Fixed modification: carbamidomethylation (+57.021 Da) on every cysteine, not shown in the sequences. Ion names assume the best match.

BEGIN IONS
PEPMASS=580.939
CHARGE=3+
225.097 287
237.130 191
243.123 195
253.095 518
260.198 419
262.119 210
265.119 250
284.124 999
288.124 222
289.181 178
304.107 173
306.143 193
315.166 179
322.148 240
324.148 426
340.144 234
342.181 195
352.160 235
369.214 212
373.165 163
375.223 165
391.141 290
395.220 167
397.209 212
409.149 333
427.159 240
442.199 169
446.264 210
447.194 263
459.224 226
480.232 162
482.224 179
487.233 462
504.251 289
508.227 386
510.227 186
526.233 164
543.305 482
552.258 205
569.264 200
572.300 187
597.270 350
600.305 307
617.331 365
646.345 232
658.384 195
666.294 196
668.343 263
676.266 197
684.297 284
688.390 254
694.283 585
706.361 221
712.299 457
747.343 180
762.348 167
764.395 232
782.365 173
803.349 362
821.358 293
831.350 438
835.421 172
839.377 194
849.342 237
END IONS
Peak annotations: 225.097 = a2 | 253.095 = b2 | 260.198 = y2 | 284.124 = PAD internal | 375.223 = y3 | 397.209 = PADL internal | 409.149 = b4-H2O | 427.159 = b4 | 446.264 = y4 | 447.194 = YPAD internal | 508.227 = b5-H2O | 526.233 = b5 | 543.305 = y5 | 569.264 = a6 | 597.270 = b6 | 684.297 = a7 | 688.390 = y6-H2O | 694.283 = b7-H2O | 706.361 = y6 | 712.299 = b7 | 821.358 = a8 | 831.350 = b8-H2O | 849.342 = b8
Leading candidate: [+27.9949]-HSSSVADHWYPADLK
Match confidence: 85%
Mods: formylation on the N-terminus; Theoretical neutral mass: 1739.7903 Da; Matched intensity: 46%; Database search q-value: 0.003; Organism: Sparus aurata; Measured neutral mass: 1739.795 Da

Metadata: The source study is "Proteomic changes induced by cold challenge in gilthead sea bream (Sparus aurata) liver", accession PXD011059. The sample comes from Sparus aurata. Sample conditions: material: liver (pool of three fish); time: t1 (end of 4-week cooling to 11 °C); medium: experimental feed formulation; setting: recirculating aquaculture system tanks; extract: urea/thiourea/CHAPS protein extract, filter-aided tryptic digest. The proteins had been digested by trypsin. Data were collected on Q-Tof Ultima.